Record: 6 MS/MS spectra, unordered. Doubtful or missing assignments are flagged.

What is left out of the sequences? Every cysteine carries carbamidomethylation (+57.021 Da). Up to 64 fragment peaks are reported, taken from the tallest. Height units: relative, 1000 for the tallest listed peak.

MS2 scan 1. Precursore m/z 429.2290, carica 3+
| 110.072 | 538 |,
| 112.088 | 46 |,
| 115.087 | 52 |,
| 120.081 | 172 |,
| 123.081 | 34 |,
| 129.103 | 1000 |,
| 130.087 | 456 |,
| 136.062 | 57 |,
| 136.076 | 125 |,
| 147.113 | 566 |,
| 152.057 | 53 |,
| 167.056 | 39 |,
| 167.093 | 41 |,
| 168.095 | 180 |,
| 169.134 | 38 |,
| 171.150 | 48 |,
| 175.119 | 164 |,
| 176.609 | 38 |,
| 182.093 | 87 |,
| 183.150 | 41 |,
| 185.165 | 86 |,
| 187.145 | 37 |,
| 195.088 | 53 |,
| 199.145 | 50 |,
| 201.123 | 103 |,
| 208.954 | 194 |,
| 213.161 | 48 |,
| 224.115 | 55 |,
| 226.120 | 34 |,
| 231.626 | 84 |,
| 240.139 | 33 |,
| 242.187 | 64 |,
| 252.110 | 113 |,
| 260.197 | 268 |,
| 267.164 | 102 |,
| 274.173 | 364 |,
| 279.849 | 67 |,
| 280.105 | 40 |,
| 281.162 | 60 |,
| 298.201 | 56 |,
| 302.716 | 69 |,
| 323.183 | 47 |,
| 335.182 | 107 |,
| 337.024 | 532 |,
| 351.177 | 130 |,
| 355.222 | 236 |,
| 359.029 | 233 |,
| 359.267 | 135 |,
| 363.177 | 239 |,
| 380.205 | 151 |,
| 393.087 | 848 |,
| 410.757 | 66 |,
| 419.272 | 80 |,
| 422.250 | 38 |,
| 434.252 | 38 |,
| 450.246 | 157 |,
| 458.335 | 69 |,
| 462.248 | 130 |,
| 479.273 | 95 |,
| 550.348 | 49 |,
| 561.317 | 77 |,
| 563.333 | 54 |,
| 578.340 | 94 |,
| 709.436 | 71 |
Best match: no confident match
Observed mass: 1284.665 Da

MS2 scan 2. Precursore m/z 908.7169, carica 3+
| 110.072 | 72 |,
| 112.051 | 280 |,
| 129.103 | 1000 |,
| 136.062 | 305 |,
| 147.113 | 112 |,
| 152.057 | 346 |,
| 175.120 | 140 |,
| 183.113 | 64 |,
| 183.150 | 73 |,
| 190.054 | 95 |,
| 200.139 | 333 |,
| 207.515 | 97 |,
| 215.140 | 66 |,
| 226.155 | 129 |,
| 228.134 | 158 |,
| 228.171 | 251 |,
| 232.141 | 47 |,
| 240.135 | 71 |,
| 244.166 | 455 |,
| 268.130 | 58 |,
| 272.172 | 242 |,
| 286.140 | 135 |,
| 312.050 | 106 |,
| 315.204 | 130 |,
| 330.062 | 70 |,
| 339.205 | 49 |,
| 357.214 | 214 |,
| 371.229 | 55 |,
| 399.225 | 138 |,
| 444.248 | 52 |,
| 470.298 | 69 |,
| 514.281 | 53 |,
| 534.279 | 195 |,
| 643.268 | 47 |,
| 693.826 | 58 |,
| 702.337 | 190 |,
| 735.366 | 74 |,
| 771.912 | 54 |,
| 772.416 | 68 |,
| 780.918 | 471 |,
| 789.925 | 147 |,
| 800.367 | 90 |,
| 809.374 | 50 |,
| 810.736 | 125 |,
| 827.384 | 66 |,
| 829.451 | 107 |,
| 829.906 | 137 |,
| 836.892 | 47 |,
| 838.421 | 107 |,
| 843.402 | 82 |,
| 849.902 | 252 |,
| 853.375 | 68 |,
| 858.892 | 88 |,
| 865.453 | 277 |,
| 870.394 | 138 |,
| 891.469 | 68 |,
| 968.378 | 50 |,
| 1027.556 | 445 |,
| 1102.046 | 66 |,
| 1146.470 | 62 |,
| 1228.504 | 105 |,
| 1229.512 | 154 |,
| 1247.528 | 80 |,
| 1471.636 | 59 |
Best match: NLS[+79.9663]DQSKDPS[+79.9663]RAGT[+79.9663]PTGGPSTVVGR [45%]; alternatively NLSDQS[+79.9663]KDPS[+79.9663]RAGT[+79.9663]PTGGPSTVVGR [40%]
Source protein: Uncharacterized protein (NCU02898, Q7SHK6) | Observed mass: 2723.129 Da
What each peak is (best match): 175.12 y1; 232.14 y2; 772.42 y8; 829.45 y9; 1027.56 y11; 514.28 y11++; 228.13 b2; 968.38 b8; 829.91 y17-H3PO4++; 870.39 b8-H3PO4; 200.14 a2

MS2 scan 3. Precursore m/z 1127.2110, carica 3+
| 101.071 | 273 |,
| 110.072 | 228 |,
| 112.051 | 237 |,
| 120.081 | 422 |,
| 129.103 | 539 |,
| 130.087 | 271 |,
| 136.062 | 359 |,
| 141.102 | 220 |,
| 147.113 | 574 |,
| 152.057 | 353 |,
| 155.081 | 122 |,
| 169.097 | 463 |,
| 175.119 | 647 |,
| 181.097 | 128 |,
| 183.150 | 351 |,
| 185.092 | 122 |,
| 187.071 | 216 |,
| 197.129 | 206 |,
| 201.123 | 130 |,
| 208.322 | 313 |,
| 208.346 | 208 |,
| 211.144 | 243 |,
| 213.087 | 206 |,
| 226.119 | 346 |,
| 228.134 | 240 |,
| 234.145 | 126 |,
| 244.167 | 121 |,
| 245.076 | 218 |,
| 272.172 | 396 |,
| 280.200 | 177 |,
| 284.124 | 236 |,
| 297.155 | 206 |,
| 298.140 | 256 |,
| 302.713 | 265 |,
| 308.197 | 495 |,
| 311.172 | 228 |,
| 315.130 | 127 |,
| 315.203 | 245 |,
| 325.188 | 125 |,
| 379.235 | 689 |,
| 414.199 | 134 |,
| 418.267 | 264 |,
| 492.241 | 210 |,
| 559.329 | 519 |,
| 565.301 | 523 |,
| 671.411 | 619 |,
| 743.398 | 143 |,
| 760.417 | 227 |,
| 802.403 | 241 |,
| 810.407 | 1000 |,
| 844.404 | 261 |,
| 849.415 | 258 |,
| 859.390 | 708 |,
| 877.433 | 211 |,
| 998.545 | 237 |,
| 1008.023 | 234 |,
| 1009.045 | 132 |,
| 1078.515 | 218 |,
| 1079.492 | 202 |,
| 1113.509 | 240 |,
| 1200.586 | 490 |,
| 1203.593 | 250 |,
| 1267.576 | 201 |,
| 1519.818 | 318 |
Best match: ADPPIAPT[+79.9663]PQNT[+79.9663]PLNTAPISSHAQQPGVASIK with an M+1 precursor [45%]; alternatively ADPPIAPTPQNT[+79.9663]PLNT[+79.9663]APISSHAQQPGVASIK with an M+1 precursor [15%]; alternatively ADPPIAPT[+79.9663]PQNT[+79.9663]PLN[+0.9840]TAPISSHAQQPGVASIK [10%]; alternatively ADPPIAPT[+79.9663]PQNTPLNT[+79.9663]APISSHAQQPGVASIK with an M+1 precursor [5%]
Observed mass: 3378.611 Da (M+1 peak)
What each peak is (best match): 147.11 y1; 418.27 y4; 671.41 y7; 1519.82 y15; 760.42 y15++; 187.07 b2; 284.12 b3; 565.30 b6; 129.10 y1-H2O; 130.09 y1-NH3; 201.12 y4-NH3++; 228.13 internal GVA; 308.20 internal PPI; 325.19 internal PLN; 379.24 internal PPIA; 101.07 imm Q; 110.07 imm H

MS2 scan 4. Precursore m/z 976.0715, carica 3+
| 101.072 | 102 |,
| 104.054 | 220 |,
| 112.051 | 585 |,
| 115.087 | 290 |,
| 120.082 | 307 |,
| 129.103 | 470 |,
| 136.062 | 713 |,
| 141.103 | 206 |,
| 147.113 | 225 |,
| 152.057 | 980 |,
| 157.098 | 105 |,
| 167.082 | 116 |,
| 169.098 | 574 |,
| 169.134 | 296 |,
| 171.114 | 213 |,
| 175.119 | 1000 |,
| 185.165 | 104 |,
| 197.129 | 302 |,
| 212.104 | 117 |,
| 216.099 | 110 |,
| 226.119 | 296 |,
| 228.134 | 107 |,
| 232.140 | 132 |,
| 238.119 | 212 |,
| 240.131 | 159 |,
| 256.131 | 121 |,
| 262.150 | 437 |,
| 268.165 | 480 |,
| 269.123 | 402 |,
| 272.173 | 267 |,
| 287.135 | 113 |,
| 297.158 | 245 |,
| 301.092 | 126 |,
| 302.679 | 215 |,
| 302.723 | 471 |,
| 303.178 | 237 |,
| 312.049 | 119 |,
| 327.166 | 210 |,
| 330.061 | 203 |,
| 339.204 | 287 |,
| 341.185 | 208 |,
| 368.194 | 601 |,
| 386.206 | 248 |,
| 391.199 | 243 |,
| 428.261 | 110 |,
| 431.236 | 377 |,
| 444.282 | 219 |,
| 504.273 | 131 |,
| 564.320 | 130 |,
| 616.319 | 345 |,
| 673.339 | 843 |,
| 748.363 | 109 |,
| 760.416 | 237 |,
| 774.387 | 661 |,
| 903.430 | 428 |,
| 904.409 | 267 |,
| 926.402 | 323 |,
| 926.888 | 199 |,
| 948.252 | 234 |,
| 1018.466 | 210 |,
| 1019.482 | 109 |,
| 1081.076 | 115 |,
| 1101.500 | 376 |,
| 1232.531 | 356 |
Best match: VGAGTPVTSDAVSDAS[+79.9663]VMT[+79.9663]DETGGQQQR with an M+2 precursor [25%]; alternatively VGAGTPVTSDAVS[+79.9663]DASVMT[+79.9663]DETGGQQQR with an M+2 precursor [25%]; alternatively VGAGTPVTS[+79.9663]DAVSDASVMT[+79.9663]DETGGQQQR with an M+2 precursor [15%]; alternatively VGAGT[+79.9663]PVTSDAVSDASVMT[+79.9663]DETGGQQQR with an M+2 precursor [10%]
Observed mass: 2925.193 Da (M+2 peak)
What each peak is (best match): 175.12 y1; 303.18 y2; 431.24 y3; 616.32 y5; 673.34 y6; 774.39 y7; 903.43 y8; 1018.47 y9; 157.10 b2; 228.13 b3; 386.21 b5; 1101.50 y10-H3PO4; 1232.53 y11-H3PO4; 368.19 b5-H2O; 564.32 b7-H2O; 129.10 a2; 216.10 internal TGG; 238.12 internal GTP-H2O; 256.13 internal GTP; 287.14 internal GAGT; 327.17 internal AGTP; 101.07 imm Q; 104.05 imm M

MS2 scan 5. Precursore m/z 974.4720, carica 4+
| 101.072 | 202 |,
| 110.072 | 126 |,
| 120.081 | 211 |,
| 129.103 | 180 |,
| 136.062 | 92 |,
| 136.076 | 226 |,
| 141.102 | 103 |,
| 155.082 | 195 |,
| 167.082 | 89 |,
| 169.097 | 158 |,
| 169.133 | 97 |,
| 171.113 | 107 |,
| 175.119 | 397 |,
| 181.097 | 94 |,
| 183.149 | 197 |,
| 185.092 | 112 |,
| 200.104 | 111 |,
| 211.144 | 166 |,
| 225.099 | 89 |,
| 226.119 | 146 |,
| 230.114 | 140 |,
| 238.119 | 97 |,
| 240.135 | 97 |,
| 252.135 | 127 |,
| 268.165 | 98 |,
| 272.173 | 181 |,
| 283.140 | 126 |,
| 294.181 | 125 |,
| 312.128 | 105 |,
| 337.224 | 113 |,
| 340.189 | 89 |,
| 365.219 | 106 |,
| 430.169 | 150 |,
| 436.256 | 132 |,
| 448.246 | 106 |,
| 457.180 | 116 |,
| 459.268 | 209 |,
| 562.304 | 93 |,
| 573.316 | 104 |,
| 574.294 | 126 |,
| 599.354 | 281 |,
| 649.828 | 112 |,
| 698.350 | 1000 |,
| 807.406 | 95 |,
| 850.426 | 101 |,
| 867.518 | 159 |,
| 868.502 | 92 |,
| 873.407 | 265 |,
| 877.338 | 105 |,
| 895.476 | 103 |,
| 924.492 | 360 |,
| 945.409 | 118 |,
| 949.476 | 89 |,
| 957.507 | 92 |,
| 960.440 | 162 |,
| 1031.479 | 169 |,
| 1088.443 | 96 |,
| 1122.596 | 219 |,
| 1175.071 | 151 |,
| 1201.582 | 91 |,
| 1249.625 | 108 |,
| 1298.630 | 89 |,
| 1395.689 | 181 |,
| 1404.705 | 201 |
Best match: SHSLT[+79.9663]DGVASAPLESPPVTSPTTSVPPGIASPSDDNGIR with an M+1 precursor [60%]; alternatively SHS[+79.9663]LTDGVASAPLESPPVTSPTTSVPPGIASPSDDNGIR with an M+1 precursor [15%]; alternatively SHSLTDGVAS[+79.9663]APLESPPVTSPTTSVPPGIASPSDDNGIR with an M+1 precursor [10%]
Source protein: RING-type E3 ubiquitin transferase (NCU06269, Q7SB71) | Observed mass: 3893.859 Da (M+1 peak)
What each peak is (best match): 175.12 y1; 459.27 y4; 574.29 y5; 873.41 y8; 960.44 y9; 1031.48 y10; 1201.58 y12; 1298.63 y13; 649.83 y13++; 1395.69 y14; 698.35 y14++; 225.10 b2; 312.13 b3; 877.34 b8; 430.17 b8-H2O++; 1088.44 b11-H2O; 1249.63 b26-H3PO4++; 230.11 internal ASA; 252.14 internal PPG; 268.17 internal PGI; 294.18 internal PPV; 340.19 internal PLE; 365.22 internal PPGI; 436.26 internal PPGIA; 110.07 imm H

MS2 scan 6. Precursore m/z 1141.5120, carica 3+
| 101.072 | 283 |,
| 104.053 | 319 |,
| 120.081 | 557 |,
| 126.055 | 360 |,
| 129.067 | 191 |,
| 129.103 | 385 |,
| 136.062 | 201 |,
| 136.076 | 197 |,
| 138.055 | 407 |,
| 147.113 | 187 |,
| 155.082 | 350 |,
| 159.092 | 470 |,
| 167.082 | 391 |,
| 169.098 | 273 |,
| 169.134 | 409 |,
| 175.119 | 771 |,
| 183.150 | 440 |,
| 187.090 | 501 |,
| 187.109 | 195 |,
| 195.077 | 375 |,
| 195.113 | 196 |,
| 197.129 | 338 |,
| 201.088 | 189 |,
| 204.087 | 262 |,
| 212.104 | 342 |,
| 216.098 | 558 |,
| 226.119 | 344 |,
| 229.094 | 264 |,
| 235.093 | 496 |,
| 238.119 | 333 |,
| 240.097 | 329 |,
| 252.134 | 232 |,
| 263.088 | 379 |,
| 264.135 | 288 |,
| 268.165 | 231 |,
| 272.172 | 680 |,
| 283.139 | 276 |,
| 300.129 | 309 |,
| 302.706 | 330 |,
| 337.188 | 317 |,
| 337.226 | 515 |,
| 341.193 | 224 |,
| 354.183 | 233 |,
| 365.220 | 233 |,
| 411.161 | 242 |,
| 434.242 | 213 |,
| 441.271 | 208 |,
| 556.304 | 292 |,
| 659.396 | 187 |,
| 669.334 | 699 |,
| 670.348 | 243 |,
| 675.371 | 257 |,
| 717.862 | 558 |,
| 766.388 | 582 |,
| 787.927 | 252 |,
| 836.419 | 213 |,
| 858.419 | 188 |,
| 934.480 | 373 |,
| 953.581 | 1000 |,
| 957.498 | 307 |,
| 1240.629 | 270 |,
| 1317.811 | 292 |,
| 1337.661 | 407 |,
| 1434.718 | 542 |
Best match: MMSQSSEASTSSVAAPVAS[+79.9663]PPPPADVSTNPFHR with an M+2 precursor [90%]
Formula: C141H223N40O53PS2 | Calculated monoisotopic mass: 3419.5163 Da | Bond coverage: 10 of 32 | Source protein: Actin cytoskeleton-regulatory complex protein pan-1 (pan-1, Q7SAT8) | Observed mass: 3421.514 Da (M+2 peak)
What each peak is: 175.12 y1; 556.30 y4; 670.35 y5; 858.42 y7; 957.50 y8; 1240.63 y11; 1337.66 y12; 669.33 y12++; 1434.72 y13; 717.86 y13++; 766.39 y14++; 263.09 b2; 836.42 y16-H3PO4++; 934.48 y18-H3PO4++; 235.09 a2; 268.17 internal APV; 101.07 imm Q; 104.05 imm M; 120.08 imm F

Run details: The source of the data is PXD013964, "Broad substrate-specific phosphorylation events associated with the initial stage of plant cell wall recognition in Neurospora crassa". In terms of species, the sample is from Neurospora crassa. The protease used was trypsin. The measurements were made on Q Exactive.